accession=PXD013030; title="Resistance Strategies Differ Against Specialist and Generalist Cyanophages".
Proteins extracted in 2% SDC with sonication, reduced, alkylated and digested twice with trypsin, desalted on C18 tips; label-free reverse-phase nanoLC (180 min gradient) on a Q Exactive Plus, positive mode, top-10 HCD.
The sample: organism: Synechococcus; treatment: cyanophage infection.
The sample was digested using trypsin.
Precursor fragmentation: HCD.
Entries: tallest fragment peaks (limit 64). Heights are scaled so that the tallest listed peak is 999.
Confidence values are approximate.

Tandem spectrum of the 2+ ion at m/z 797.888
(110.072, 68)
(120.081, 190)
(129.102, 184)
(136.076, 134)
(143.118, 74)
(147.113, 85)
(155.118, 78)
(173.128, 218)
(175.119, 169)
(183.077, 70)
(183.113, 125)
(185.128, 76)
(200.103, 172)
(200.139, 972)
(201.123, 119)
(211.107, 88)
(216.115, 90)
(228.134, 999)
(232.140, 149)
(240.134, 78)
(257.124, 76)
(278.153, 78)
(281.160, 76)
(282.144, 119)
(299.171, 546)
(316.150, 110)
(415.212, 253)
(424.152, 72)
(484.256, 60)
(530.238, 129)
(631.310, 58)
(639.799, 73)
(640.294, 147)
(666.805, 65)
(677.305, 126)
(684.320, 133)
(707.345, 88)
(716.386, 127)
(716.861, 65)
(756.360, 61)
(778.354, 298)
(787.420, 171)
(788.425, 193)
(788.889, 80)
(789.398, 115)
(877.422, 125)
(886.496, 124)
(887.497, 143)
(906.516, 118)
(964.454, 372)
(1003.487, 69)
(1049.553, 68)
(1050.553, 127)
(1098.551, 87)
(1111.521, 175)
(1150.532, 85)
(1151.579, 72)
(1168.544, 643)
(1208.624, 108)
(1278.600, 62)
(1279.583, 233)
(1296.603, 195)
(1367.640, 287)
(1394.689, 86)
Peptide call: NLAQGFSVTFDHMK, very strong
Elemental formula: C71H107N19O21S; Theoretical neutral mass: 1593.7610 Da; Matched intensity: 71%; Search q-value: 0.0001
Matched peaks: y1 147.11, y2 278.15, y3 415.21, y4 530.24, y5 677.31, y6 778.35, y7 877.42, y8 964.45, y9 1111.52, y10 1168.54, y11 1296.60, y12 1367.64, y12++ 684.32, b2 228.13, b3 299.17, y1-H2O 129.10, y10-H2O 1150.53, y11-H2O 1278.60, y11-NH3 1279.58, y11-H2O++ 639.80, y11-NH3++ 640.29, b2-NH3 211.11, b3-H2O 281.16, b3-NH3 282.14, a2 200.14, int VT-CO 173.13, int VT-H2O 183.11, int LA 185.13, int AQ 200.10, int VT 201.12, int AQG 257.12, immonium H 110.07, immonium F 120.08